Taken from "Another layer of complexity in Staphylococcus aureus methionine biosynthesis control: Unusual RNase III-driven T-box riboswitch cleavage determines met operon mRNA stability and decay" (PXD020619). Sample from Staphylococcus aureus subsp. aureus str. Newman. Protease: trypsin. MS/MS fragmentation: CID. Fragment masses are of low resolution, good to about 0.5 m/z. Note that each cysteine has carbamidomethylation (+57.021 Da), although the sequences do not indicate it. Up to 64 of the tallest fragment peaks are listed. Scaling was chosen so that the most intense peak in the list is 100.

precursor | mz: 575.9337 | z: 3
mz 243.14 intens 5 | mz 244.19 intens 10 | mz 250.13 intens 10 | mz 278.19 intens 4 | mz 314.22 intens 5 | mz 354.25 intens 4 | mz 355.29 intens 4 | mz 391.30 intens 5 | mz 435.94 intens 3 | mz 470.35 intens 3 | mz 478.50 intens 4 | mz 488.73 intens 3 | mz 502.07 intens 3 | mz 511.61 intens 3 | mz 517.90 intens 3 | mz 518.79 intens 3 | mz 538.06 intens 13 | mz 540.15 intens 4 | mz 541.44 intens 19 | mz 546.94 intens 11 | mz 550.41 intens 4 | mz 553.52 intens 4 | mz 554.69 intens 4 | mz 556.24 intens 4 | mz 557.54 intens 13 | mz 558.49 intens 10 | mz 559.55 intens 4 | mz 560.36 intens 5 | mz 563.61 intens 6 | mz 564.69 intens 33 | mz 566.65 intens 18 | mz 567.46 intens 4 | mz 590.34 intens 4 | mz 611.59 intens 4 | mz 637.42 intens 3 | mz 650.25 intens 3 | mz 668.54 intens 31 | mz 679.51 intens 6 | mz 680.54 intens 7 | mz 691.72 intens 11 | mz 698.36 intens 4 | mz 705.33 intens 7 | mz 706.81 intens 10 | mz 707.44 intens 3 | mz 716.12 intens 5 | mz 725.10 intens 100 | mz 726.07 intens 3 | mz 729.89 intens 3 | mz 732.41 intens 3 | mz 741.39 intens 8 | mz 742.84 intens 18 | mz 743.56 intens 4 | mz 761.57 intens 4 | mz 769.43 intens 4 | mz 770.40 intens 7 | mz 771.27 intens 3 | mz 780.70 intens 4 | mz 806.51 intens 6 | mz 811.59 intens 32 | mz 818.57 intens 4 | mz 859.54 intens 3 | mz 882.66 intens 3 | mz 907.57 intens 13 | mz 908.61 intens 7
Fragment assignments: 250.13: a2; 278.19: b2; 314.22: y2; 391.30: b3; 538.06: y12+++ or y8-H2O++; 546.94: y8++; 590.34: y4; 668.54: y10++; 705.33: y5; 706.81: b11++; 725.10: y11++; 806.51: y12++; 818.57: y6
Interpretation: NYLNEHHIDFEER[Label:13C(6)15N(4)]
Conf.: very high, 99%
Modifications: a heavy SILAC label on R13
Elemental formula: C69[13C]6H106N18[15N]4O25
Theoretical neutral mass: 1724.7782 Da
Precursor error: +0.6 ppm
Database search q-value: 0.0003
Taxon: Staphylococcus aureus
Measured neutral mass: 1724.779 Da